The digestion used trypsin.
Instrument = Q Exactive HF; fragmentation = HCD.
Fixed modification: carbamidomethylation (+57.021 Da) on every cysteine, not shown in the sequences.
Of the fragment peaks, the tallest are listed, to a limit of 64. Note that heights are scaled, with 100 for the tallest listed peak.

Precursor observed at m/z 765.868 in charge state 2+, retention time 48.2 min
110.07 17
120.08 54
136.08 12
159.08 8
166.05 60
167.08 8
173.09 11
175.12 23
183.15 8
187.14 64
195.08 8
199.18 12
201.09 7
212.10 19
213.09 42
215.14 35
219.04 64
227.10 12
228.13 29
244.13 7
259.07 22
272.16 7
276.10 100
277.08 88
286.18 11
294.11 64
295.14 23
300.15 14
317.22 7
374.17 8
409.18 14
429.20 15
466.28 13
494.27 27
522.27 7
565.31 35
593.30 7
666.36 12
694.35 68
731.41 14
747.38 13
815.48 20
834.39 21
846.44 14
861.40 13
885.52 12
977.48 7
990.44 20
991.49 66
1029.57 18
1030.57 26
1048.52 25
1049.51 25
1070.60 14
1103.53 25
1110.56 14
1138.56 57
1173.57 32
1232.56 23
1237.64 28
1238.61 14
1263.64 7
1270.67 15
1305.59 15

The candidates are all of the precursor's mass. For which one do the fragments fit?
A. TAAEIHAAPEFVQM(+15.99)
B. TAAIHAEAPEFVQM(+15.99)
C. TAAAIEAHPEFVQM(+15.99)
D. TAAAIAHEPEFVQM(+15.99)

TAAIHAEAPEFVQM(+15.99) (B). b and y ion matches: 8 for A, 10 for B, 7 for C and 7 for D.

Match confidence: very strong
Fragment ions: 110.07 [H immonium]; 120.08 [F immonium]; 166.05 [y1]; 173.09 [b2]; 244.13 [b3]; 276.10 [y2-H2O]; 277.08 [y2-NH3]; 294.11 [y2]; 374.17 [int PEF]; 409.18 [int HAEA]; 466.28 [a5]; 494.27 [b5]; 565.31 [b6]; 694.35 [b7]; 747.38 [b8-H2O]; 991.49 [b10]; 1110.56 [a11]; 1138.56 [b11]; 1237.64 [b12]